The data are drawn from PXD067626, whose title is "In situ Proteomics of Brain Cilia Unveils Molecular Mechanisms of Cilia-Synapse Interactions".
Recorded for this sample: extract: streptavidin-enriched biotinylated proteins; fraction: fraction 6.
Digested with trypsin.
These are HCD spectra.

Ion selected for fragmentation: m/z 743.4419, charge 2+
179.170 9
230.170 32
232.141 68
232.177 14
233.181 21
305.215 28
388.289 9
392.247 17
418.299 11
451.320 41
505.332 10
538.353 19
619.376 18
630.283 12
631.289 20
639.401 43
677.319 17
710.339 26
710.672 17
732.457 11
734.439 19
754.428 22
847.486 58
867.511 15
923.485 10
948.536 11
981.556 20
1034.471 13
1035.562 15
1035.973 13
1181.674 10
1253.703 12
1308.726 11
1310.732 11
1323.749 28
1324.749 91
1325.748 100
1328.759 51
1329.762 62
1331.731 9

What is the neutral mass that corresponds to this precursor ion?
Result 1484.869 Da; calc: (m/z − 1.00728) × 2.

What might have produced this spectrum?
(+304.21)-SLNLDTSK(+304.21)
Confidence: near certain
Not ruled out: none close

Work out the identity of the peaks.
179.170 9 n/a
230.170 32 n/a
232.141 68 n/a
232.177 14 n/a
233.181 21 n/a
305.215 28 intact tag
388.289 9 n/a
392.247 17 b(1)
418.299 11 n/a
451.320 41 y(1)
505.332 10 b(2)
538.353 19 y(2)
619.376 18 b(3)
630.283 12 n/a
631.289 20 n/a
639.401 43 y(3)
677.319 17 n/a
710.339 26 n/a
710.672 17 n/a
732.457 11 b(4)
734.439 19 parent-H2O^2
754.428 22 y(4)
847.486 58 b(5)
867.511 15 y(5)
923.485 10 n/a
948.536 11 b(6)
981.556 20 y(6)
1034.471 13 n/a
1035.562 15 b(7)
1035.973 13 n/a
1181.674 10 n/a
1253.703 12 n/a
1308.726 11 n/a
1310.732 11 n/a
1323.749 28 n/a
1324.749 91 n/a
1325.748 100 n/a
1328.759 51 n/a
1329.762 62 n/a
1331.731 9 n/a

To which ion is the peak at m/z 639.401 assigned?
What appears at m/z 639.401 is y(3), namely the last 3 residues (TSK), charge 1+.

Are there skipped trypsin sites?
It has none.

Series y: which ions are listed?
y1, y2, y3, y4, y5 and y6.